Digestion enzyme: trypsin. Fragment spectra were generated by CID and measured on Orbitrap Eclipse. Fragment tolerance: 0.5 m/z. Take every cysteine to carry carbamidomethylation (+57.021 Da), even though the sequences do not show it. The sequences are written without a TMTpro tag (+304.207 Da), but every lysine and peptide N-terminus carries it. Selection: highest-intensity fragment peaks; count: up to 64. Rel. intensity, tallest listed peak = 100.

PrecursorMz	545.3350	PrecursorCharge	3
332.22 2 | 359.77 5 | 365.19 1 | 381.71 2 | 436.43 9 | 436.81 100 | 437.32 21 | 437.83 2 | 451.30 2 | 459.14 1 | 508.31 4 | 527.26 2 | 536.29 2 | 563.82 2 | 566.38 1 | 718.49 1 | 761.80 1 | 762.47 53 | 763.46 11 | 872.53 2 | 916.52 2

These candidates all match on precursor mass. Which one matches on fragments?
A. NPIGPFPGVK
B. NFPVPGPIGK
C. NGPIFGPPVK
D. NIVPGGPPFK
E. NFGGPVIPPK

B. b and y ions matched: 1 for A, 9 for B, 1 for C, 1 for D and 2 for E.

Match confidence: firm
Fragment assignments: y4++ at 359.77; y6++ at 436.81; y1 at 451.30; y2 at 508.31; y4 at 718.49; b4 at 762.47; b4 13C at 763.46; y6 at 872.53; b6 at 916.52